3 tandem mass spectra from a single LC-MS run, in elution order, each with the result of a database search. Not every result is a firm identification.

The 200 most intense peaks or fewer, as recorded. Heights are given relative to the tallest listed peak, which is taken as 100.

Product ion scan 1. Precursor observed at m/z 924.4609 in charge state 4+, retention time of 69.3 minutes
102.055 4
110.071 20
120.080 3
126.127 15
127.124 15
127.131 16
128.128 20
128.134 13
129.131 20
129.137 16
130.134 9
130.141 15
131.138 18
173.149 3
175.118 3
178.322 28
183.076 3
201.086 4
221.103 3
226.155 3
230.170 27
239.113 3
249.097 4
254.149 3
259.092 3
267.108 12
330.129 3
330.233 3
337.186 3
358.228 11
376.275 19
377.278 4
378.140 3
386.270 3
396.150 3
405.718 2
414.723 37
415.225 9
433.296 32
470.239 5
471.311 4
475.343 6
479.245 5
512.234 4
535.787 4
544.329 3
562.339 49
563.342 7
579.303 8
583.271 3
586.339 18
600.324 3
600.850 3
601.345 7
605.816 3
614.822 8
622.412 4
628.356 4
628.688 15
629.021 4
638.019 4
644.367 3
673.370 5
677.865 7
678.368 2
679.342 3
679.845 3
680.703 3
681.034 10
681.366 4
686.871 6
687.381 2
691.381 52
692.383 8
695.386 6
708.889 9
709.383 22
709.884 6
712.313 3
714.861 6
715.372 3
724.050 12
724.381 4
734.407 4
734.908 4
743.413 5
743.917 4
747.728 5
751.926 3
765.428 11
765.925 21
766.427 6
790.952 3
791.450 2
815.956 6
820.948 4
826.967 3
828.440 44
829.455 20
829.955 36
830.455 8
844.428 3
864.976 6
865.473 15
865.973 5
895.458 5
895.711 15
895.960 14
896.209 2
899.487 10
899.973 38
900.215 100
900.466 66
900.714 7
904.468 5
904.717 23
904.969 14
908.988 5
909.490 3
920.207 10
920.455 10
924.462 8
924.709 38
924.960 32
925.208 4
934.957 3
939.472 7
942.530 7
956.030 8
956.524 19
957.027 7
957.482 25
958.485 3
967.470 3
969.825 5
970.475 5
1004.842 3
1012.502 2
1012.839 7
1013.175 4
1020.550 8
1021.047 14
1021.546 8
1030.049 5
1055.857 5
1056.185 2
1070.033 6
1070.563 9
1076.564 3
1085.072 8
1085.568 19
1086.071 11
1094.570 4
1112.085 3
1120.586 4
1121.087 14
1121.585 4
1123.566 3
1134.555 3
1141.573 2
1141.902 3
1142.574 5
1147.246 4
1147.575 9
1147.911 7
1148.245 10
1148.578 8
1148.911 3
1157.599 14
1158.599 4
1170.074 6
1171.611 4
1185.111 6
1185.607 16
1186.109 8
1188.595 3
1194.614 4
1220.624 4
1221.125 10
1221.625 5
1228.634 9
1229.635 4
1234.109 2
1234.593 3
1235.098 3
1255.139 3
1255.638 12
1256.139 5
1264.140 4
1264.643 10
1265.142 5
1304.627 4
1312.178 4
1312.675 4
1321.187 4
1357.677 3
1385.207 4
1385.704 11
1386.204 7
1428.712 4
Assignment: (+229.16)-QIDQEK(+229.16)SELQAS(+79.97)LEEAEASLEHEEGK(+229.16) (confidence 99%)
Mods: a TMT 6/10/11-plex tag on the N-terminus, a TMT 6/10/11-plex tag on K6, phosphorylation on S12 and a TMT 6/10/11-plex tag on K26 | Chemical formula: C145[13C]12H256N36[15N]3O60P | Calculated monoisotopic mass: 3693.8231 Da | Source protein: Myosin-4 (Myh4, Q5SX39) | Species: Mus musculus
Labelled peaks: [(691.381, "y4+"), (562.339, "y3+"), (828.440, "y5+"), (899.973, "p-H3PO4++++"), (414.723, "y5++"), (829.955, "b10++ M+1"), (433.296, "y2+"), (230.170, "intact tag"), (957.482, "y6+"), (128.128, "tag reporter"), (110.071, "H immonium"), (129.131, "tag reporter"), (829.455, "b10++"), (376.275, "y1+"), (1085.568, "b15-H3PO4++ M+1"), (586.339, "b3+"), (131.138, "tag reporter"), (1185.607, "b17-H3PO4++ M+1"), (127.131, "tag reporter"), (129.137, "tag reporter"), (127.124, "tag reporter"), (126.127, "tag reporter"), (130.141, "tag reporter"), (1021.047, "b14-H3PO4++ M+1"), (1157.599, "y8+"), (128.134, "tag reporter"), (267.108, "internal-EH"), (358.228, "b1+"), (1385.704, "b21-H3PO4++ M+1"), (1086.071, "b15-H3PO4++ M+2"), (765.428, "b9++"), (920.207, "p-NH3++++"), (1264.643, "b19-H3PO4++ M+1"), (899.487, "b12-H3PO4++"), (920.455, "p-NH3++++ M+1"), (1221.125, "b18-H3PO4++ M+1"), (1228.634, "y9+"), (130.134, "tag reporter"), (708.889, "b8++"), (1070.563, "y7+"), (415.225, "y5++ M+1"), (1085.072, "b15-H3PO4++"), (830.455, "b10++ M+2"), (924.462, "p++++"), (1186.109, "b17-H3PO4++ M+2"), (614.822, "y9++"), (956.030, "b13-H3PO4++"), (579.303, "y8++"), (692.383, "y4+ M+1"), (1021.546, "b14-H3PO4++ M+2"), (1020.550, "b14-H3PO4++"), (939.472, "y6-H2O+"), (1386.204, "b21-H3PO4++ M+2"), (563.342, "y3+ M+1"), (714.861, "y11++"), (864.976, "b11++"), (1185.111, "b17-H3PO4++"), (970.475, "y16-H3PO4++"), (479.245, "y6++"), (470.239, "y6-H2O++"), (673.370, "y4-H2O+"), (1265.142, "b19-H3PO4++ M+2"), (1221.625, "b18-H3PO4++ M+2"), (201.086, "internal-EA"), (1428.712, "y11+"), (1229.635, "y9+ M+1"), (102.055, "E immonium"), (1264.140, "b19-H3PO4++"), (249.097, "internal-EH-H2O"), (471.311, "b2+"), (1304.627, "b19-NH3++"), (1385.207, "b21-H3PO4++"), (535.787, "y7++"), (820.948, "b10-NH3++"), (1120.586, "b16-H3PO4++"), (377.278, "y1+ M+1"), (1220.624, "b18-H3PO4++"), (1158.599, "y8+ M+1"), (958.485, "y6+ M+1"), (934.957, "y15-H3PO4++"), (239.113, "internal-EH-CO"), (1357.677, "y10+"), (330.233, "a1+"), (644.367, "b7++"), (605.816, "y9-H2O++"), (378.140, "internal-EHE-H2O"), (396.150, "internal-EHE"), (330.129, "internal-EEA"), (600.850, "b6++"), (259.092, "internal-EE"), (544.329, "y3-H2O+"), (183.076, "internal-EA-H2O"), (679.845, "y10++ M+1"), (337.186, "y4-H2O++"), (679.342, "y10++"), (1234.109, "b17++"), (405.718, "y5-H2O++")]

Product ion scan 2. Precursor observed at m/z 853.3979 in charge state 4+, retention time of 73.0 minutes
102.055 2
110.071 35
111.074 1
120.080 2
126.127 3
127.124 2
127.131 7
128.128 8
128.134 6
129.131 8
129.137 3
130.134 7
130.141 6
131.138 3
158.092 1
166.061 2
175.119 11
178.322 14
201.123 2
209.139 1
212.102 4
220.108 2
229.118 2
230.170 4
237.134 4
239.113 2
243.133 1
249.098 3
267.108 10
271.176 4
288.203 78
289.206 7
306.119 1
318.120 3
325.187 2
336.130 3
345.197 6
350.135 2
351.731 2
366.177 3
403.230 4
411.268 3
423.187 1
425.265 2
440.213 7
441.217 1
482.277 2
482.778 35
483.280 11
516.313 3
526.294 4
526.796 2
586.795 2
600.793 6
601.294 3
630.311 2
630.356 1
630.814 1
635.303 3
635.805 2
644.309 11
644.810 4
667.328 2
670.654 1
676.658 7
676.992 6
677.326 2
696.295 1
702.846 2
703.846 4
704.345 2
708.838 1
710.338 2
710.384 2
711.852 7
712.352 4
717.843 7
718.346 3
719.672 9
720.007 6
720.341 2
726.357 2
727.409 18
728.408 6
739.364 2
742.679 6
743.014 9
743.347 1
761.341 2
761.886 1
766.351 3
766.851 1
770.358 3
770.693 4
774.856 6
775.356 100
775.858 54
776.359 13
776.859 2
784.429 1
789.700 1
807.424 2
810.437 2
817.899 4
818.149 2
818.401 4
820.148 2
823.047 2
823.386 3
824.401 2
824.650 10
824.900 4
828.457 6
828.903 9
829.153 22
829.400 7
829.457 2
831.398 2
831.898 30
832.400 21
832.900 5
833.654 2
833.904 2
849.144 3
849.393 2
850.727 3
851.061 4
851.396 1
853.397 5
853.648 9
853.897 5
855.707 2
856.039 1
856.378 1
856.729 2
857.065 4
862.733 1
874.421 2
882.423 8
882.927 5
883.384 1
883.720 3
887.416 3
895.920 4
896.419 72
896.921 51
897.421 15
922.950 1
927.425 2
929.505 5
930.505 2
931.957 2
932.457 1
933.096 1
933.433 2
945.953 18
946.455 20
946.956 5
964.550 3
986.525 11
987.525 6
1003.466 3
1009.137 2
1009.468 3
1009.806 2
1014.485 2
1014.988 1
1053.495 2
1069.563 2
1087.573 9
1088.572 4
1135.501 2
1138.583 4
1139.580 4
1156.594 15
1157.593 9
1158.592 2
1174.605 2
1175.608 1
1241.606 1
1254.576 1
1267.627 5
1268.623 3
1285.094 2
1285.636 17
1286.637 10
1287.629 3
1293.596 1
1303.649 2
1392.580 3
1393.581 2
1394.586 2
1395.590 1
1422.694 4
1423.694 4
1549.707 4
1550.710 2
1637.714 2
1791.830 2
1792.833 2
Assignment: (+229.16)-DK(+229.16)FDSC(+45.99)SFDLEVHES(+79.97)TGTTPNIDIR (confidence 95%); (+229.16)-DK(+229.16)FDSC(+45.99)SFDLEVHEST(+79.97)GTTPNIDIR (confidence 5%)
Mods: a TMT 6/10/11-plex tag on the N-terminus, a TMT 6/10/11-plex tag on K2, methylthio (MMTS) blocking on C6 and phosphorylation on S15 | Chemical formula: C137[13C]8H227N34[15N]2O52PS2 | Calculated monoisotopic mass: 3409.5613 Da | Source protein: Myosin-binding protein C, slow-type (Mybpc1, A0A571BEN1) | Species: Mus musculus
Labelled peaks (best match): [(775.356, "b9++"), (288.203, "y2+"), (896.419, "b11++"), (775.858, "b9++ M+1"), (896.921, "b11++ M+1"), (110.071, "H immonium"), (482.778, "b4++"), (831.898, "b10++"), (829.153, "p-H3PO4++++ M+1"), (832.400, "b10++ M+1"), (946.455, "b12++ M+1"), (727.409, "y6+"), (945.953, "b12++"), (1285.636, "y12-H3PO4+"), (897.421, "b11++ M+2"), (1156.594, "y11-H3PO4+"), (776.359, "b9++ M+2"), (175.119, "y1+"), (986.525, "y9+"), (644.309, "b7++"), (483.280, "b4++ M+1"), (1286.637, "y12-H3PO4+ M+1"), (267.108, "internal-HE"), (719.672, "b14+++"), (1087.573, "y10+"), (1157.593, "y11-H3PO4+ M+1"), (853.648, "p++++ M+1"), (828.903, "p-H3PO4++++"), (129.131, "tag reporter"), (128.128, "tag reporter"), (829.400, "p-H3PO4++++ M+2"), (676.658, "b13+++"), (130.134, "tag reporter"), (711.852, "y13-H3PO4++"), (127.131, "tag reporter"), (440.213, "internal-PNID"), (289.206, "y2+ M+1"), (717.843, "b8++"), (720.007, "b14+++ M+1"), (828.457, "y7+"), (345.197, "b1+"), (600.793, "b6++"), (728.408, "y6+ M+1"), (987.525, "y9+ M+1"), (128.134, "tag reporter"), (676.992, "b13+++ M+1"), (130.141, "tag reporter"), (946.956, "b12++ M+2"), (853.897, "p++++ M+2"), (929.505, "y8+"), (832.900, "b10++ M+2"), (853.397, "p++++"), (1422.694, "y13-H3PO4+"), (230.170, "intact tag"), (644.810, "b7++ M+1"), (1088.572, "y10+ M+1"), (237.134, "internal-VH"), (712.352, "y13-H3PO4++ M+1"), (212.102, "internal-PN"), (403.230, "y3+"), (1549.707, "b9+"), (526.294, "b5++"), (271.176, "y2-NH3+"), (1423.694, "y13-H3PO4+ M+1"), (635.303, "b7-H2O++"), (126.127, "tag reporter"), (601.294, "b6++ M+1"), (849.144, "p-NH3++++"), (131.138, "tag reporter"), (129.137, "tag reporter"), (366.177, "internal-EVH"), (964.550, "b4+"), (516.313, "y4+"), (766.351, "b9-H2O++"), (249.098, "internal-HE-H2O"), (718.346, "b8++ M+1"), (887.416, "b11-H2O++"), (1287.629, "y12-H3PO4+ M+2"), (102.055, "E immonium"), (1550.710, "b9+ M+1"), (351.731, "b2++"), (1014.485, "b13++"), (677.326, "b13+++ M+2"), (239.113, "internal-HE-CO"), (1791.830, "b11+"), (120.080, "F immonium"), (710.384, "y6-NH3+"), (201.123, "internal-DL-CO"), (930.505, "y8+ M+1"), (1158.592, "y11-H3PO4+ M+2"), (127.124, "tag reporter"), (720.341, "b14+++ M+2"), (1792.833, "b11+ M+1"), (526.796, "b5++ M+1"), (425.265, "b3++"), (776.859, "b9++ M+3"), (1069.563, "y10-H2O+"), (849.393, "p-NH3++++ M+1"), (635.805, "b7-H2O++ M+1"), (325.187, "internal-PNI"), (350.135, "internal-FDS"), (229.118, "internal-DL"), (158.092, "y1-NH3+"), (766.851, "b9-H2O++ M+1"), (441.217, "internal-PNID M+1"), (111.074, "H immonium M+1"), (1293.596, "b19-H3PO4++"), (209.139, "internal-VH-CO"), (630.356, "y5+"), (243.133, "internal-LE"), (708.838, "b8-H2O++"), (1014.988, "b13++ M+1"), (1254.576, "y11+")]

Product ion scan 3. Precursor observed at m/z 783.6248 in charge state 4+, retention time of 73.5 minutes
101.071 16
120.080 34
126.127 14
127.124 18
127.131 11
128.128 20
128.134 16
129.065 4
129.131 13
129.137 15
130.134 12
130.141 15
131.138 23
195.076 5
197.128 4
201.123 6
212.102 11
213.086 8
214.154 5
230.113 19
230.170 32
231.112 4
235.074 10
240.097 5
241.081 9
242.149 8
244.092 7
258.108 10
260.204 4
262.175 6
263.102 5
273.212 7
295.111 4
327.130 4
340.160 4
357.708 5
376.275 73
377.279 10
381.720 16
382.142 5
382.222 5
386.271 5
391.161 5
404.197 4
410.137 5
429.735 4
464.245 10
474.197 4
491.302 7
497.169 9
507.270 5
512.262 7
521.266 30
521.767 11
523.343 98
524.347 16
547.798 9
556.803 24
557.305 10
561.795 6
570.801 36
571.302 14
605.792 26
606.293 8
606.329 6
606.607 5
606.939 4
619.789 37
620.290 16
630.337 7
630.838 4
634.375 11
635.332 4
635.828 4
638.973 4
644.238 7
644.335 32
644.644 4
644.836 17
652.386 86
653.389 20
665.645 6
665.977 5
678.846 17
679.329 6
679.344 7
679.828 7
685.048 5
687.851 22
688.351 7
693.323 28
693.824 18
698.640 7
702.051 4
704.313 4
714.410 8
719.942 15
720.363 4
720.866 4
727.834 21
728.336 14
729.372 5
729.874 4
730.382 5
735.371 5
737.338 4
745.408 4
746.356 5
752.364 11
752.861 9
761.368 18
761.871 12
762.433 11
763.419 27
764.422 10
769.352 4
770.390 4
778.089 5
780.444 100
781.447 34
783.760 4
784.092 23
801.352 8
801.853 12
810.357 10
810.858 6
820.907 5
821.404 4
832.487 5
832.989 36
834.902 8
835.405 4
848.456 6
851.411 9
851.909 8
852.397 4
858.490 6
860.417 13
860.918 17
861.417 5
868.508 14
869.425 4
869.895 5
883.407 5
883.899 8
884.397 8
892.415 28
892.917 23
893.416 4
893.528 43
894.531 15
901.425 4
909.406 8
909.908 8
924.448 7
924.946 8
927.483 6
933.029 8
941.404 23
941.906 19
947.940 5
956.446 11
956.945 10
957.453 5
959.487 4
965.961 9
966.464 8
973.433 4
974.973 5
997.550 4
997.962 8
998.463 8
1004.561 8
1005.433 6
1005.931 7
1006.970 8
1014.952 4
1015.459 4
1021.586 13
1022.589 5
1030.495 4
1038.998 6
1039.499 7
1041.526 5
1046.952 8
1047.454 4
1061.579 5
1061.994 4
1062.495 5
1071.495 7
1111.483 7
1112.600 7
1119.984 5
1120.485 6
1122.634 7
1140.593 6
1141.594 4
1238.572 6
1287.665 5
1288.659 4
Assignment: (+229.16)-RAGAEGSS(+79.97)NVFSM(+15.99)FDQTQIQEFK(+229.16) (confidence 55%); (+229.16)-RAGAEGS(+79.97)SNVFSM(+15.99)FDQTQIQEFK(+229.16) (confidence 40%)
Source protein: Myosin regulatory light chain 11 (Myl11, P97457) | Species: Mus musculus
Labelled peaks (best match): [(780.444, "y4+"), (523.343, "y2+"), (652.386, "y3+"), (376.275, "y1+"), (893.528, "y5+"), (619.789, "b10++"), (570.801, "b10-H3PO4++"), (781.447, "y4+ M+1"), (120.080, "F immonium"), (644.335, "b11-H3PO4++"), (230.170, "intact tag"), (521.266, "b9-H3PO4++"), (892.415, "b15-H3PO4++"), (693.323, "b11++"), (763.419, "y4-NH3+"), (131.138, "tag reporter"), (941.404, "b15++"), (892.917, "b15-H3PO4++ M+1"), (687.851, "b12-H3PO4++"), (727.834, "b12-H2O++"), (653.389, "y3+ M+1"), (128.128, "tag reporter"), (941.906, "b15++ M+1"), (230.113, "internal-QT"), (127.124, "tag reporter"), (693.824, "b11++ M+1"), (761.368, "b13-H3PO4++"), (644.836, "b11-H3PO4++ M+1"), (101.071, "Q immonium"), (381.720, "y4-H2O++"), (128.134, "tag reporter"), (620.290, "b10++ M+1"), (524.347, "y2+ M+1"), (894.531, "y5+ M+1"), (130.141, "tag reporter"), (129.137, "tag reporter"), (126.127, "tag reporter"), (728.336, "b12-H2O++ M+1"), (571.302, "b10-H3PO4++ M+1"), (129.131, "tag reporter"), (1021.586, "y6+"), (130.134, "tag reporter"), (801.853, "b13-H2O++ M+1"), (761.871, "b13-H3PO4++ M+1"), (521.767, "b9-H3PO4++ M+1"), (956.446, "b16-H3PO4++"), (127.131, "tag reporter"), (762.433, "y4-H2O+"), (212.102, "internal-QT-H2O"), (634.375, "y3-H2O+"), (377.279, "y1+ M+1"), (956.945, "b16-H3PO4++ M+1"), (464.245, "b8-H3PO4++"), (764.422, "y4-NH3+ M+1"), (235.074, "internal-SM(+15.99)"), (810.357, "b13++"), (258.108, "internal-QE"), (497.169, "internal-SM(+15.99)FD"), (883.899, "b14++"), (1004.561, "y6-NH3+"), (242.149, "internal-QI"), (1046.952, "b17-H2O++"), (1006.970, "b17-H3PO4++"), (834.902, "b14-H3PO4++"), (714.410, "b5+"), (801.352, "b13-H2O++"), (884.397, "b14++ M+1"), (1122.634, "y7+"), (1111.483, "b18-NH3++"), (688.351, "b12-H3PO4++ M+1"), (1005.931, "b16++ M+1"), (244.092, "internal-DQ"), (927.483, "b8-H3PO4+"), (810.858, "b13++ M+1"), (1005.433, "b16++"), (1120.485, "b18++ M+1"), (1140.593, "b10-H3PO4+"), (1238.572, "b10+"), (262.175, "y2++"), (1022.589, "y6+ M+1"), (214.154, "internal-QI-CO"), (410.137, "internal-M(+15.99)FD"), (386.271, "b1+"), (357.708, "b5++"), (240.097, "internal-QE-H2O"), (1119.984, "b18++"), (957.453, "b16-H3PO4++ M+2"), (382.142, "internal-FSM(+15.99)"), (382.222, "y4-H2O++ M+1"), (1041.526, "b9-H3PO4+"), (391.161, "internal-FDQ"), (1287.665, "b11-H3PO4+"), (263.102, "internal-FD"), (429.735, "b7++"), (129.065, "internal-AG"), (295.111, "internal-M(+15.99)F"), (1047.454, "b17-H2O++ M+1"), (893.416, "b15-H3PO4++ M+2"), (835.405, "b14-H3PO4++ M+1"), (1288.659, "b11-H3PO4+ M+1"), (1141.594, "b10-H3PO4+ M+1")]

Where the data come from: The material is from Mus musculus. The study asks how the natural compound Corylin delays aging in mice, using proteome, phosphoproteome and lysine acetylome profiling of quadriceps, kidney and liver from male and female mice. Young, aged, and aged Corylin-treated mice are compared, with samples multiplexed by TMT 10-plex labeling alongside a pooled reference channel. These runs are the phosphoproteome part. Tissue proteins extracted, trypsin digested, TMT 10-plex labeled and pooled; acetyl-lysine immunoaffinity enrichment, then TiO2 phosphopeptide enrichment of flow-through; 2D nanoLC-MS/MS on Dionex UltiMate 3000 with Orbitrap Fusion Lumos, MS2 quantification. The sample: strain: C57BL/6J; material: quadriceps muscle; extract: TiO2 phosphopeptide enrichment (acetyl-lysine flow-through); sex: female; mixed groups: young, aged, aged + Corylin, pooled reference. The proteins had been digested by trypsin. Measured on Orbitrap Fusion Lumos.